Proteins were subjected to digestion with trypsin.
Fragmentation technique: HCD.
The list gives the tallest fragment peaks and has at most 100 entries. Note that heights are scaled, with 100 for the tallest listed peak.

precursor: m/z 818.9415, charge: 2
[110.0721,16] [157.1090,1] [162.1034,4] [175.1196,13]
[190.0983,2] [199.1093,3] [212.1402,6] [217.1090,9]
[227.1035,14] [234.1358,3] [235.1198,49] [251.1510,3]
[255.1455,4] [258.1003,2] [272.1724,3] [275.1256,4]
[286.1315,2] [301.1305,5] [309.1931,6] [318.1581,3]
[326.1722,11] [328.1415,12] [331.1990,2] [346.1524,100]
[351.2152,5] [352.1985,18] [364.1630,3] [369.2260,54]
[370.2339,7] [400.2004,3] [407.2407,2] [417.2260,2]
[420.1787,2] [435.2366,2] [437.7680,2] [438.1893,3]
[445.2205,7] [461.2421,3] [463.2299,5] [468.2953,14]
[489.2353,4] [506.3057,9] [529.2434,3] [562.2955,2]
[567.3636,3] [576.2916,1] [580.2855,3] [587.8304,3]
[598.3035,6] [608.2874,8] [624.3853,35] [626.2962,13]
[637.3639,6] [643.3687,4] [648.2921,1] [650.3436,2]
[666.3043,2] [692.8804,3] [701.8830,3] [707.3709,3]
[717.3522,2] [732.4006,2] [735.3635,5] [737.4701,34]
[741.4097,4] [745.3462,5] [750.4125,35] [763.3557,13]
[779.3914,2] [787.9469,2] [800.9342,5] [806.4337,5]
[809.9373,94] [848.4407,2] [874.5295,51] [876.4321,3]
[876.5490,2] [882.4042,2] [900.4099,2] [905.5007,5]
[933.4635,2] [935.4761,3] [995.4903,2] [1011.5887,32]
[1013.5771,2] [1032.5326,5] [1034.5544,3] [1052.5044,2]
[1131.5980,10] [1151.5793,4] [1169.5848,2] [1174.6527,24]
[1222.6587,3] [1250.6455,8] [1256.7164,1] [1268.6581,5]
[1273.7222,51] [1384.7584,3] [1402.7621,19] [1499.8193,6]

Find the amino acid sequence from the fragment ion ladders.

The precursor is at m/z 818.9415, its charge is 2+, and its neutral mass is 1635.868 Da.

y series, C-terminal end first, starting from the mass of water plus a proton (19.018):
y1 175.1196: +156.1018 = R
y2 272.1724: +97.0528 = P
y3 369.2260: +97.0536 = P
y4 468.2953: +99.0693 = V
y5 567.3636: +99.0683 = V
y6 624.3853: +57.0217 = G
y7 737.4701: +113.0848 = L/I
y8 874.5295: +137.0594 = H
y9 1011.5887: +137.0592 = H
y10 1174.6527: +163.0640 = Y
y11 1273.7222: +99.0695 = V
y12 1402.7621: +129.0399 = E
y13 1499.8193: +97.0572 = P
Delta mass, final y ion to intact peptide (MH+): 137.06 = H

The b ions, taken from the N-terminus, build up from a proton (1.007):
b2 235.1198: +234.1125 = a gap consistent with A + Y, or F + S, or H + P
b3 364.1630: +129.0432 = E
b4 463.2299: +99.0669 = V
b5 626.2962: +163.0663 = Y
b6 763.3557: +137.0595 = H
b7 900.4099: +137.0542 = H
b 1169.5848: +269.1749 = a gap consistent with L/I + R
b 1268.6581: +99.0733 = V
From the last b ion to the whole peptide (MH+, less water): 350.21 = an unread stretch

Peptide: HPEVYHHLGVVPPR | calculated mass: 1635.863 Da. These steps cannot tell L from I.

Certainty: firm
Fragment ions: 346.1524 b3-H2O, 809.9373 parent-H2O²⁺, 369.2260 y3, 1273.7222 y11, 874.5295 y8, 235.1198 b2, 624.3853 y6, 750.4125 y13²⁺, 737.4701 y7, 1011.5887 y9, 1174.6527 y10, 1402.7621 y12, 352.1985 y3-NH3, 110.0721 imm H, 227.1035 internal PE, 468.2953 y4, 175.1196 y1, 763.3557 b6, 626.2962 b5, 326.1722 internal PEV, 217.1090 b2-H2O, 608.2874 b5-H2O, 1250.6455 b11-H2O, 445.2205 b4-H2O, 637.3639 y11²⁺, 598.3035 a5, 1499.8193 y13, 301.1305 internal YH, 351.2152 y3-H2O, 735.3635 a6, 745.3462 b6-H2O, 1268.6581 b11, 463.2299 b4, 1151.5793 b10-H2O, 255.1455 y2-NH3, 741.4097 y13-H2O²⁺, 275.1256 internal HH, 489.2353 internal PEVY, 701.8830 y12²⁺, 272.1724 y2, 587.8304 y10²⁺, 692.8804 y12-H2O²⁺, 1384.7584 y12-H2O, 199.1093 internal PE-CO, 438.1893 internal YHH, 567.3636 y5, 400.2004 internal VYH, 251.1510 internal HL, 364.1630 b3, 529.2434 internal EVYH, 900.4099 b7, 995.4903 b8-H2O, 882.4042 b7-H2O, 437.7680 y8²⁺, 1169.5848 b10, 407.2407 internal HLGV, 1052.5044 b9-H2O, 435.2366 a4, 576.2916 b10-H2O²⁺, 157.1090 y1-H2O